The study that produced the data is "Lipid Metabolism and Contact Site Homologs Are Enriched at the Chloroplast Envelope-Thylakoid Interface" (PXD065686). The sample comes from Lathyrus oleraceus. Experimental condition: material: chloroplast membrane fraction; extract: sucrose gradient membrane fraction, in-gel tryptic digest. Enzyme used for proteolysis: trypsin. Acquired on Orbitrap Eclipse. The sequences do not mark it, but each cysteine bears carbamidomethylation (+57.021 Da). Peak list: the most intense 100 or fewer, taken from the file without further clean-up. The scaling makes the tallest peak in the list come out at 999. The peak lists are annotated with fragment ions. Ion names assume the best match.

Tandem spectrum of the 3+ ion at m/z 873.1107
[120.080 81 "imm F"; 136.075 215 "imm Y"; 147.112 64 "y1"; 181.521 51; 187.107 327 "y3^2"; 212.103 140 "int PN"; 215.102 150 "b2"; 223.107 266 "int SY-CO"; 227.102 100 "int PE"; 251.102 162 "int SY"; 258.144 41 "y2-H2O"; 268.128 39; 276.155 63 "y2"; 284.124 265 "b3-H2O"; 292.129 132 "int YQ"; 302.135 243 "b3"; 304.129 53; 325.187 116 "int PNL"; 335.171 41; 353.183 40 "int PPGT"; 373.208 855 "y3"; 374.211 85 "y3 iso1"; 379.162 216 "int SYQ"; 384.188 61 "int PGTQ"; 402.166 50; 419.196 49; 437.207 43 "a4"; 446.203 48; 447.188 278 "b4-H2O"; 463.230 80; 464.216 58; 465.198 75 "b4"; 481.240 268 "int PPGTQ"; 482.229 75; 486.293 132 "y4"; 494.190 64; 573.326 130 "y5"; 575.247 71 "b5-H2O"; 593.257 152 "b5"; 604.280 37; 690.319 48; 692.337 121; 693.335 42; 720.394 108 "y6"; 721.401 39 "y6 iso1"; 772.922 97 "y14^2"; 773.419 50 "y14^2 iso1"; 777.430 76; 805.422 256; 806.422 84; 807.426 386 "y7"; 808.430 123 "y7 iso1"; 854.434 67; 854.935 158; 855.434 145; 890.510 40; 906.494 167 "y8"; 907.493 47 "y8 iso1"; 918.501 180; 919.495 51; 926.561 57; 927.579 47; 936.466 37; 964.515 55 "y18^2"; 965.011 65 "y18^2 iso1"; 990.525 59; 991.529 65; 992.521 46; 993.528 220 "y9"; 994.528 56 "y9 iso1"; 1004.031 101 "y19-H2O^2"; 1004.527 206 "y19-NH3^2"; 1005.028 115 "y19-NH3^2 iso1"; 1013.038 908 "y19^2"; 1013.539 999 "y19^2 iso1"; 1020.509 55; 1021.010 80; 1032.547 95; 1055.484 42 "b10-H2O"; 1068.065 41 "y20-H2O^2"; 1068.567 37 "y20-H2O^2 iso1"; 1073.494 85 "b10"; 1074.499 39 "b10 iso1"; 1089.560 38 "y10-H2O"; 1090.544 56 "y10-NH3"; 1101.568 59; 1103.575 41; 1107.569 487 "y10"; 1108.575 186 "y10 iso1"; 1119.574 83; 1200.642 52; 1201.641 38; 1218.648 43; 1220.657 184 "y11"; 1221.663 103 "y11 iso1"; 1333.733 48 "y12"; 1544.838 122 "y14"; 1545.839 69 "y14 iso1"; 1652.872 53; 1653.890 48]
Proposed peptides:
* DVSYQPPGTQPNLLNSVSFSLPEK (secure)
Precursor error: +1.2 ppm | Explained intensity: 78% | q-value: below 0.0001 | Measured neutral mass: 2616.310 Da | Order taken from the database: D1-V2, P7-Q10, P11-N12